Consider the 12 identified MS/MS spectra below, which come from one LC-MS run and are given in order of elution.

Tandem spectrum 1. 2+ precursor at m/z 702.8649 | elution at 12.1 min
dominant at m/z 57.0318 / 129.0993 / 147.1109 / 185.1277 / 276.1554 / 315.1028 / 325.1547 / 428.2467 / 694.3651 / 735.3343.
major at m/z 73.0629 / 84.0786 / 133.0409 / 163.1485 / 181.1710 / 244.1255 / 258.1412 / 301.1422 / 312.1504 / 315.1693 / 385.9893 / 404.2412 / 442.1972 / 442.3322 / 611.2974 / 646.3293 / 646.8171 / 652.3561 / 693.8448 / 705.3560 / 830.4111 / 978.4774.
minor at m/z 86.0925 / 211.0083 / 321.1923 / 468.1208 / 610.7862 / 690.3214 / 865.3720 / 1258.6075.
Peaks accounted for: 147.1109 y1 +K; 276.1554 y2 +E; 404.2412 y3 +K; 735.3343 y6 +SDE; 646.3293 y11²⁺; 185.1277 b2 +LA; 428.2467 b4 +DK; 1258.6075 b11; 258.1412 y2-H2O; 652.3561 b6-H2O; 693.8448 precursor-H2O²⁺; 694.3651 precursor-NH3²⁺
Call: LADKLESDEKEK
Probability correct: 0.90
PTMs: none; Chemical formula: C59H101N15O24; Precursor error: +0.6 ppm

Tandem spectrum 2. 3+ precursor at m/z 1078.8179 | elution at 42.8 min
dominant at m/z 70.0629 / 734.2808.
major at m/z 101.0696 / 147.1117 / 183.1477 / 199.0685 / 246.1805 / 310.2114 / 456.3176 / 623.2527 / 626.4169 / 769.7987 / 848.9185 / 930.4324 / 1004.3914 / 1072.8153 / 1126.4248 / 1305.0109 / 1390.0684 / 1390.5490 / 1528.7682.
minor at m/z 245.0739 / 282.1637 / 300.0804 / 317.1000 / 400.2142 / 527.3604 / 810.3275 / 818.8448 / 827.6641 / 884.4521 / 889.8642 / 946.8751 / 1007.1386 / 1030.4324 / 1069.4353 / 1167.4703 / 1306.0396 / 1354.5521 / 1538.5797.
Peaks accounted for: 147.1117 y1 +K; 246.1805 y2 +V; 456.3176 y4 +PI; 527.3604 y5 +A; 626.4169 y6 +V; 1528.7682 y15; 848.9185 y17²⁺ +PA; 884.4521 y18²⁺ +A; 734.2808 b12²⁺; 1538.5797 b13 +A; 769.7987 b13²⁺; 946.8751 b17²⁺; 1004.3914 b18²⁺ +D; 1126.4248 b20²⁺ +ED; 1305.0109 b24²⁺; 1354.5521 b25²⁺ +V; 1390.0684 b26²⁺ +A; 199.0685 b2-H2O; 1072.8153 precursor-H2O³⁺; 245.0739 int ED; 310.2114 int PIV; 70.0629 Imm-P; 101.0696 Imm-Q
Call: [+42.0106]-SSNDPEHREEEDAPAADDEDTGAQVAPIVK
Probability correct: 0.90
PTMs: acetylation on the N-terminus; Chemical formula: C132H204N38O57; Precursor error: +2.7 ppm

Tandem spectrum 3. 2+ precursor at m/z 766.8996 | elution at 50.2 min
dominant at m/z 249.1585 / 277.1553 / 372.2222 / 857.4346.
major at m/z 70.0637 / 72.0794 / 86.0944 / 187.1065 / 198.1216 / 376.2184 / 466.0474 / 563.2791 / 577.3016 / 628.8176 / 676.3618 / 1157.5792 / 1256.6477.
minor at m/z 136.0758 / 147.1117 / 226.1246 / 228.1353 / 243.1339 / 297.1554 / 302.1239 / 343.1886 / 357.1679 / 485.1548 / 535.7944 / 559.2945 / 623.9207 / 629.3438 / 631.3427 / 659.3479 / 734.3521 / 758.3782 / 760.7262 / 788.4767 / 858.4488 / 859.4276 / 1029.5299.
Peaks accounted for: 147.1117 y1 +K; 372.2222 y3 +PQ; 857.4346 y8; 1157.5792 y11 +SNV; 1256.6477 y12 +V; 628.8176 y12²⁺; 277.1553 b2 +IY; 376.2184 b3 +V; 577.3016 b5 +SN; 676.3618 b6 +V; 559.2945 b5-H2O; 659.3479 b6-NH3; 1029.5299 b10-NH3; 249.1585 a2; 758.3782 precursor-NH3²⁺; 187.1065 int VS; 228.1353 int VGA; 243.1339 int EL; 70.0637 Imm-P; 72.0794 Imm-V; 86.0944 Imm-L/I; 136.0758 Imm-Y
Call: IYVSNVGAELDPQK
Probability correct: 0.90
PTMs: none; Chemical formula: C68H109N17O23; Precursor error: -2.3 ppm

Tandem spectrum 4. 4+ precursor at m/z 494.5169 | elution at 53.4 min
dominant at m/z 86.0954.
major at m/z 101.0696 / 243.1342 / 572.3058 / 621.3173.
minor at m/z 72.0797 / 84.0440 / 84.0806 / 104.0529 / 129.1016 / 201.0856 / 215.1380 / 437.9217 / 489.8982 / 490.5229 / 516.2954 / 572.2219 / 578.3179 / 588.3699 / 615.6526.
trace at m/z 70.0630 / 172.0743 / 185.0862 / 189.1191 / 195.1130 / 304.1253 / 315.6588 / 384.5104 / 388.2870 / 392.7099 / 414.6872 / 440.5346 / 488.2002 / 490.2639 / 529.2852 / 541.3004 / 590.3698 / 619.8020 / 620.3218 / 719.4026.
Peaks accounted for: 388.2870 y3 +LKK; 588.3699 y5 +AE; 719.4026 y6 +M; 516.2954 y9²⁺ +LAQ; 578.3179 y15³⁺; 621.3173 y16³⁺ +E; 243.1342 b2 +LE; 129.1016 y1-H2O; 414.6872 b7-NH3²⁺; 619.8020 b11-H2O²⁺; 215.1380 a2; 490.2639 precursor-NH3⁴⁺; 201.0856 int AE; 72.0797 Imm-V; 84.0440 Imm-E-H2O; 84.0806 Imm-K-NH3; 86.0954 Imm-L/I; 101.0696 Imm-Q; 104.0529 Imm-M
Call: LEEEKESVLAQMAELKK
Probability correct: 0.90
PTMs: none; Chemical formula: C85H147N21O30S; Precursor error: +2.1 ppm

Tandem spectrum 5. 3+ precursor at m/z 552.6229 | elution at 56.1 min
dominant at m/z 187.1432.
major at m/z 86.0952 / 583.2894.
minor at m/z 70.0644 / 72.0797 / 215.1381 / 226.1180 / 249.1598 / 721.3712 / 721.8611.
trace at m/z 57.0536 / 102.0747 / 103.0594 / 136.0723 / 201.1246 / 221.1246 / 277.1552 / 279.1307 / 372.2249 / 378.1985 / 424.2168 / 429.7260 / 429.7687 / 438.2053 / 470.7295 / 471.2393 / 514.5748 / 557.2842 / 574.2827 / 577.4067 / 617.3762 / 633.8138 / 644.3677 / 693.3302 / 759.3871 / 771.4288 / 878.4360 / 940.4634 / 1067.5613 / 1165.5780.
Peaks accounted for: 940.4634 y8; 470.7295 y8²⁺; 1165.5780 y10 +PQ; 583.2894 y10²⁺; 721.3712 y12²⁺ +YI; 215.1381 b2 +TI; 378.1985 b3 +Y; 574.2827 y10-H2O²⁺; 187.1432 a2; 226.1180 int PQ; 249.1598 int IY-CO; 277.1552 int IY; 424.2168 int PQPT; 70.0644 Imm-P; 86.0952 Imm-L/I
Call: TIYIPQPTWGNHTK
Probability correct: 0.90
PTMs: none; Chemical formula: C77H114N20O21; Precursor error: +0.1 ppm

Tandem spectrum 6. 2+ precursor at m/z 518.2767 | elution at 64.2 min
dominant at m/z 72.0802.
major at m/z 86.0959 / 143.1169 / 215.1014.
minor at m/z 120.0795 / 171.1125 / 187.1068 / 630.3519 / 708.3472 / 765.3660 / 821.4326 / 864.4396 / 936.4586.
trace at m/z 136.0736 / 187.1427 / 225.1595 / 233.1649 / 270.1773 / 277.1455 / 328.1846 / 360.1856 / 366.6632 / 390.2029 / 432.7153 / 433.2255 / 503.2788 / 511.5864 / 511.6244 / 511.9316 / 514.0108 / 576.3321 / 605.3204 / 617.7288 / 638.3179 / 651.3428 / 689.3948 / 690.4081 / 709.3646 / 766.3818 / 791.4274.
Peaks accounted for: 708.3472 y6; 821.4326 y7 +L; 936.4586 y8 +D; 215.1014 b2 +VD; 328.1846 b3 +L; 187.1068 a2; 143.1169 int LG-CO; 171.1125 int LG; 72.0802 Imm-V; 86.0959 Imm-L/I; 120.0795 Imm-F
Call: VDLGDIFEK
Probability correct: 0.90
PTMs: none; Chemical formula: C47H74N10O16; Precursor error: +10.1 ppm

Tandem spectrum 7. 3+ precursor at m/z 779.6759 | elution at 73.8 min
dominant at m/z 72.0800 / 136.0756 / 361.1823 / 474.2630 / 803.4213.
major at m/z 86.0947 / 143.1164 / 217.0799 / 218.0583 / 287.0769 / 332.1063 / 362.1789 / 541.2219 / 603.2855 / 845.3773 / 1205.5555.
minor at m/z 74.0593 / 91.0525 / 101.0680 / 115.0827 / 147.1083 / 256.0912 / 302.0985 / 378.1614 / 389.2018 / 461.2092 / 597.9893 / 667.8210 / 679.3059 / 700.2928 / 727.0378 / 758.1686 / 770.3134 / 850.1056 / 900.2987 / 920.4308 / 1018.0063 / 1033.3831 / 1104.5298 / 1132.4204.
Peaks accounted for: 361.1823 y3 +GER; 474.2630 y4 +L; 803.4213 y7 +TDL; 1104.5298 y10 +DDA; 1205.5555 y11 +T; 603.2855 y11²⁺; 218.0583 b2 +GC[+57.0215]; 1033.3831 b8; 217.0799 int TD; 302.0985 int DDA; 332.1063 int TDD; 378.1614 int DYV; 72.0800 Imm-V; 74.0593 Imm-T; 86.0947 Imm-L/I; 136.0756 Imm-Y
Call: GC[+57.0215]C[+57.0215]LTYDYVTDDATDLLGER
Probability correct: 0.90
PTMs: carbamidomethylation on C2 and carbamidomethylation on C3; Chemical formula: C97H149N25O38S2; Precursor error: +5.2 ppm

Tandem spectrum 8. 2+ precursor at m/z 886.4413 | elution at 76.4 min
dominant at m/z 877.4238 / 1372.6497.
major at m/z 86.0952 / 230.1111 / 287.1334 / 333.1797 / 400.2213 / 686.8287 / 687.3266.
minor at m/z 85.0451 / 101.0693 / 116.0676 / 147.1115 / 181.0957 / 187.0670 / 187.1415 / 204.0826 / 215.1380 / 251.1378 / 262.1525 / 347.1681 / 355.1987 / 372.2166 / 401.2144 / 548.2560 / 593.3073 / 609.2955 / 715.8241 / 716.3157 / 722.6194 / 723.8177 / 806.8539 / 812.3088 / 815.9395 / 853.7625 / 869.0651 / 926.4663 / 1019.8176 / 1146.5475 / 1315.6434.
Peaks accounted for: 262.1525 y2 +SR; 333.1797 y3 +A; 609.2955 y5 +EF; 926.4663 y8 +GFI; 1146.5475 y10 +GY; 1372.6497 y12 +PE; 686.8287 y12²⁺; 230.1111 b2 +QT; 287.1334 b3 +G; 400.2213 b4 +L; 101.0693 a1; 877.4238 precursor-H2O²⁺; 86.0952 Imm-L/I
Call: QTGLPEGYGFIEFASR
Probability correct: 0.90
PTMs: none; Chemical formula: C81H118N20O25; Precursor error: +5.8 ppm

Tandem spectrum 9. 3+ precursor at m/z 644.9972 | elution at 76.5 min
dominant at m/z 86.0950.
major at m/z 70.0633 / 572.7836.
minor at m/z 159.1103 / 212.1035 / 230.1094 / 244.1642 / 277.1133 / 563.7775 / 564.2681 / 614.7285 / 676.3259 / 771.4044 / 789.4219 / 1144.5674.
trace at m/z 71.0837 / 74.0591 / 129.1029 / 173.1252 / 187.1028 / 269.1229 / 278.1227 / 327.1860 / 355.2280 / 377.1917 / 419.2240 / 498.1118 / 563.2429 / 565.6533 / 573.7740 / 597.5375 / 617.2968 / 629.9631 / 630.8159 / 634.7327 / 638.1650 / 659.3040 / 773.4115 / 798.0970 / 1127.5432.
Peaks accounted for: 74.0591 y1²⁺ +K; 244.1642 y2 +P; 1144.5674 y10; 572.7836 y10²⁺; 230.1094 b2 +TQ; 563.2429 b5 +FEG; 676.3259 b6 +L; 789.4219 b7 +L; 129.1029 y1-H2O; 1127.5432 y10-NH3; 563.7775 y10-H2O²⁺; 564.2681 y10-NH3²⁺; 212.1035 b2-H2O; 659.3040 b6-NH3; 771.4044 b7-H2O; 269.1229 int PNG; 70.0633 Imm-P; 86.0950 Imm-L/I
Call: TQFEGLLPNGNFEELPK
Probability correct: 0.90
PTMs: none; Chemical formula: C88H133N21O28; Precursor error: +3.6 ppm

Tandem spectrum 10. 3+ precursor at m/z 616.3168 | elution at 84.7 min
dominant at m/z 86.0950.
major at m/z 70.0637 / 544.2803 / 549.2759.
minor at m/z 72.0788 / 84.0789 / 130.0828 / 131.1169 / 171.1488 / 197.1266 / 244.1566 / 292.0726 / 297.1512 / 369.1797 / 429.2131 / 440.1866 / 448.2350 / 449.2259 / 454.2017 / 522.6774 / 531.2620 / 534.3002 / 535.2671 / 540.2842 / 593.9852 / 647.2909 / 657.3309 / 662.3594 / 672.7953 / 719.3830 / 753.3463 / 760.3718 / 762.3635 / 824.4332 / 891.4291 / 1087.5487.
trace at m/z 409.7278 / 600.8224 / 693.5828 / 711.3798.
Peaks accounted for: 448.2350 y3 +LC[+57.0215]R; 549.2759 y4 +T; 662.3594 y5 +I; 719.3830 y6 +G; 891.4291 y8 +GD; 1087.5487 y10 +PV; 544.2803 y10²⁺; 600.8224 y11²⁺ +L; 647.2909 b5; 760.3718 b6 +L; 531.2620 y4-H2O; 535.2671 y10-H2O²⁺; 657.3309 y12-H2O²⁺; 197.1266 int PV; 70.0637 Imm-P; 72.0788 Imm-V; 86.0950 Imm-L/I
Call: IEIC[+57.0215]MLPVGDGITLC[+57.0215]R
Probability correct: 0.90
PTMs: carbamidomethylation on C4 and carbamidomethylation on C15; Chemical formula: C78H135N21O24S3; Precursor error: +7.3 ppm

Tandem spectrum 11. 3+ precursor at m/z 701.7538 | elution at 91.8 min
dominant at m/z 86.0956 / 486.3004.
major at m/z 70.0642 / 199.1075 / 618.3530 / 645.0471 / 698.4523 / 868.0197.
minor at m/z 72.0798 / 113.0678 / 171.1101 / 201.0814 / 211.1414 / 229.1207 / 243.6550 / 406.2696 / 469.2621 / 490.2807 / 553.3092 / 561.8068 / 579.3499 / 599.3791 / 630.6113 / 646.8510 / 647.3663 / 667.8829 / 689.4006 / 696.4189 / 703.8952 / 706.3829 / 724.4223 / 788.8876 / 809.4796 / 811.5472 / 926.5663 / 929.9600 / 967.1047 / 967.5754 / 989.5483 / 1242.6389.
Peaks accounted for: 486.3004 y4; 243.6550 y4²⁺; 599.3791 y5 +I; 698.4523 y6 +V; 811.5472 y7 +I; 406.2696 y7²⁺; 926.5663 y8 +D; 868.0197 y15²⁺; 645.0471 y17³⁺ +PT; 171.1101 b2 +VA; 579.3499 b6; 646.8510 b12²⁺; 809.4796 b15²⁺ +IVI; 199.1075 int PT; 211.1414 int PL; 70.0642 Imm-P; 72.0798 Imm-V; 86.0956 Imm-L/I
Call: VAPTPLLKDELDIVIPTIR
Probability correct: 0.90
PTMs: none; Chemical formula: C97H167N23O28; Precursor error: +2.1 ppm

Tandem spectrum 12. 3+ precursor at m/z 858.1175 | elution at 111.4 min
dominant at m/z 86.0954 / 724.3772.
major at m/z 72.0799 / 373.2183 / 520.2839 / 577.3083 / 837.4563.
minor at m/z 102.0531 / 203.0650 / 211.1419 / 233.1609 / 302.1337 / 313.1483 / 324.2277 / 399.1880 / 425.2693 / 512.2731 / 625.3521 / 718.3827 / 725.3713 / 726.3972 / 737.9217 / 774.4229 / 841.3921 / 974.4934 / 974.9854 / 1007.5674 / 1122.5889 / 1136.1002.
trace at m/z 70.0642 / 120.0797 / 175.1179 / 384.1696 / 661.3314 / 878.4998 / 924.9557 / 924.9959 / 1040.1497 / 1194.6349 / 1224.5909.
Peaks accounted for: 175.1179 y1 +R; 373.2183 y3 +PT; 520.2839 y4 +F; 577.3083 y5 +G; 724.3772 y6 +F; 837.4563 y7 +L; 1007.5674 y9 +GL; 1122.5889 y10 +D; 974.4934 y18²⁺; 1136.1002 y21²⁺ +PII; 203.0650 b2 +SD; 302.1337 b3 +V; 399.1880 b4 +P; 512.2731 b5 +I; 625.3521 b6 +I; 726.3972 b7 +T; 211.1419 int PI; 313.1483 int TPN; 324.2277 int PII; 70.0642 Imm-P; 72.0799 Imm-V; 86.0954 Imm-L/I; 102.0531 Imm-E; 120.0797 Imm-F
Call: SDVPIITPNELAEADGLLFGFPTR
Probability correct: 0.99
PTMs: none; Chemical formula: C117H182N28O37; Precursor error: +3.3 ppm

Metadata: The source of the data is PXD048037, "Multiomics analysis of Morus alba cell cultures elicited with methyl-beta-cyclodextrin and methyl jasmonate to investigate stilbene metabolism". The sample originates from Morus alba. The sample: material: suspension culture cells; extract: total protein, phenol extraction, tryptic digest. For digestion, trypsin was used. Instrument used: 6550 iFunnel Q-TOF LC/MS. Fragmentation used: CID.